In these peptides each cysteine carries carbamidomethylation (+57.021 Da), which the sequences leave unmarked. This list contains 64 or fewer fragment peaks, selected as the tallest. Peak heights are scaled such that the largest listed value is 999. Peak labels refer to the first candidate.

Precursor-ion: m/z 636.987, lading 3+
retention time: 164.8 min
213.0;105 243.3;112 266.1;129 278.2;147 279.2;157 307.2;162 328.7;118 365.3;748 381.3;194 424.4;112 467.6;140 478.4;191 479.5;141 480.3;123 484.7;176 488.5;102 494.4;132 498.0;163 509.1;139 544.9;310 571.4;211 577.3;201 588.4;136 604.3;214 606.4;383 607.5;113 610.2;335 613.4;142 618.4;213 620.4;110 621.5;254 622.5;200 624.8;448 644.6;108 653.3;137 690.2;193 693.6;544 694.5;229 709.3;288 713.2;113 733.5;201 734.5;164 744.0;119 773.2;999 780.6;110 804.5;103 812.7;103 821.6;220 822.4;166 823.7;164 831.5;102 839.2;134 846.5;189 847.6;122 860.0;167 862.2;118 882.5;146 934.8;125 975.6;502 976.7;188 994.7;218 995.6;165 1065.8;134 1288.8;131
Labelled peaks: 278.2 [y2+ +MK], 365.3 [y3+ +S], 478.4 [y4+ +L], 606.4 [y5+ +Q], 693.6 [y6+ +S], 821.6 [y7+ +Q], 934.8 [y8+ +L], 653.3 [y11++ +EIE], 604.3 [b5+], 733.5 [b6+ +E], 846.5 [b7+ +I], 975.6 [b8+ +E], 488.5 [b8++], 544.9 [b9++ +L], 773.2 [b13++], 588.4 [y5-H2O+], 804.5 [y7-NH3+], 1288.8 [y11-NH3+], 607.5 [y5+ isotope], 694.5 [y6+ isotope], 847.6 [b7+ isotope], 976.7 [b8+ isotope]
Call: TM(ox)QNLEIELQSQLSMK
Assignment confidence: 90%
Calculated monoisotopic mass: 1907.9332 Da
Cleavages seen: 10 of 15
Neutral mass: 1907.939 Da
Order not shown by the fragments: T1-L5, M15-K16

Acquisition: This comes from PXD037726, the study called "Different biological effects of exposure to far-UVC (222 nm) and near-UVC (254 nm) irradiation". The sample was obtained from Homo sapiens. Sample details: strain: reconstructed human skin (full-thickness, in vitro); material: epidermis; treatment: unirradiated control; time: 0 hour. Enzymatic digestion was performed using trypsin. The peptide ions were fragmented by CID; the mass spectrometer was LTQ Orbitrap Velos. The fragment scans are low resolution (about ±0.5 m/z).